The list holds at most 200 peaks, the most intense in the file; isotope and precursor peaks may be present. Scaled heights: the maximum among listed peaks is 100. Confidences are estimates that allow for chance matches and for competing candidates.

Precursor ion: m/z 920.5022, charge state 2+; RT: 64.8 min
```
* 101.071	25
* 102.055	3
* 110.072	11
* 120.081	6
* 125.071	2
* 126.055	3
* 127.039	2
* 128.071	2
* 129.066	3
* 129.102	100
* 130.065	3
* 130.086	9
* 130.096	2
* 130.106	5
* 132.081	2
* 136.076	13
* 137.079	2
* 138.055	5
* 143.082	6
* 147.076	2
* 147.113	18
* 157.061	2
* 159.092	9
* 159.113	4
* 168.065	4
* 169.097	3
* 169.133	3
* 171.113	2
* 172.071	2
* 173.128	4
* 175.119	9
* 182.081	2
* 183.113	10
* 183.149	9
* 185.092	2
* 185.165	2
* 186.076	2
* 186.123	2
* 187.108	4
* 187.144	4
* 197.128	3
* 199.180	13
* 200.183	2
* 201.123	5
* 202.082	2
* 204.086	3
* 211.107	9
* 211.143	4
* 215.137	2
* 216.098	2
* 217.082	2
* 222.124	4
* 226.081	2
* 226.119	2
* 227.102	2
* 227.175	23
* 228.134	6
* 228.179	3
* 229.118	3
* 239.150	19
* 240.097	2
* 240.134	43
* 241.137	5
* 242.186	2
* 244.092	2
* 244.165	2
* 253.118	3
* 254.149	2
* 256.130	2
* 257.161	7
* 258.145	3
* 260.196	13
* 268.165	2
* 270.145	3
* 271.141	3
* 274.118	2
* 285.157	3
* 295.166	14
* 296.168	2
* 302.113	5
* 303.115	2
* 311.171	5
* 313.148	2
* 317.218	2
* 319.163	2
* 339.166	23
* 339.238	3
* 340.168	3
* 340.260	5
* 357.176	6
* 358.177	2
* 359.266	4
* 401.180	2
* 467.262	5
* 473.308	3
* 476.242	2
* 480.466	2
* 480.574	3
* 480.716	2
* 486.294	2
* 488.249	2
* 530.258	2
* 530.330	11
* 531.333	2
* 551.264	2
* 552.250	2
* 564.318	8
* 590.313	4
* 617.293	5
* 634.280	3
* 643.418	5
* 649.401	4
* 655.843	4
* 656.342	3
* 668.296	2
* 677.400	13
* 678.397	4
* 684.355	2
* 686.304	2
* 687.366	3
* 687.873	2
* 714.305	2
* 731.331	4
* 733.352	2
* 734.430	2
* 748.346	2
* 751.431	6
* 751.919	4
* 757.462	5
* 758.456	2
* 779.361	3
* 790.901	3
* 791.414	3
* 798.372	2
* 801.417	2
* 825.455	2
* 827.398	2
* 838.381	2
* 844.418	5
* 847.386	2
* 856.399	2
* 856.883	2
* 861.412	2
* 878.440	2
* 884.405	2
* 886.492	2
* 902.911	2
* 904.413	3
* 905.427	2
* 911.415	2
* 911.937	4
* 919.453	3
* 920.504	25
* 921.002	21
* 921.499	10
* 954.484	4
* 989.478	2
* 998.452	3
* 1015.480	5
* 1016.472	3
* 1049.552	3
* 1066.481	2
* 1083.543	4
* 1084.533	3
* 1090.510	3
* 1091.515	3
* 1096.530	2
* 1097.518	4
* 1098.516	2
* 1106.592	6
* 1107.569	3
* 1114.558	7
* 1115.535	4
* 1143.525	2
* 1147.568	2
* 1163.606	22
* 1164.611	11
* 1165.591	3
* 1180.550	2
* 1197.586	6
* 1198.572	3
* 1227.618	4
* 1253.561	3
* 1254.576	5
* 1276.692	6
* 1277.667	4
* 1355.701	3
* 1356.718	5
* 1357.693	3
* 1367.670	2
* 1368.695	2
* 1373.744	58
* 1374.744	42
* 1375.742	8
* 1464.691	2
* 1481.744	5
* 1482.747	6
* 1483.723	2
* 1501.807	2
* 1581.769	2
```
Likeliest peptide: [Gln->pyro-Glu]-QVQKPIGGYENLGNVIK
Estimated probability: 99%
Formula: C83H134N22O25; Error: +0.4 ppm; Explained intensity: 54%; Bond coverage: 15 of 16; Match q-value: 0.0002; Organism: Drosophila melanogaster; Observed mass: 1838.990 Da; Residues the ladder does not order: Q1-V2
Fragment matches: 147.113 (y1), 260.196 (y2), 359.266 (y3), 473.308 (y4), 530.330 (y5), 643.418 (y6), 757.462 (y7), 886.492 (y8), 1049.552 (y9), 1106.592 (y10), 1163.606 (y11), 1276.692 (y12), 1373.744 (y13), 687.366 (y13(2+)), 751.431 (y14(2+)), 211.107 (b2), 339.166 (b3), 467.262 (b4), 564.318 (b5), 677.400 (b6), 734.430 (b7), 1083.543 (b10), 1197.586 (b11), 655.843 (b12(2+)), 684.355 (b13(2+)), 1481.744 (b14), 790.901 (b15(2+)), 129.102 (y1-H2O), 130.086 (y1-NH3), 242.186 (y2-H2O), 1356.718 (y13-NH3), 1180.550 (b11-NH3), 1464.691 (b14-NH3), 183.113 (a2), 311.171 (a3), 649.401 (a6), 920.504 (parent(2+)), 228.134 (internal IGG), 268.165 (internal PIG), 271.141 (internal GNV), 285.157 (internal NLG), 339.238 (internal KPI), 357.176 (internal ENL), 488.249 (internal PIGGY), 617.293 (internal PIGGYE), 101.071 (imm(Q)), 102.055 (imm(E)), 136.076 (imm(Y)), 137.079 (imm(Y) 13C), 340.168 (b3 13C), 358.177 (internal ENL 13C), 531.333 (y5 13C), 656.342 (b12(2+) 13C), 678.397 (b6 13C), 687.873 (y13(2+) 13C), 921.002 (parent(2+) 13C), 921.499 (parent(2+) 13C2), 1164.611 (y11 13C), 1374.744 (y13 13C), 1375.742 (y13 13C2), 1482.747 (b14 13C)

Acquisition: Sample source (organism): Drosophila melanogaster. The peptides come from proteins digested with trypsin. MS2 spectra: HCD, acquired on Q Exactive.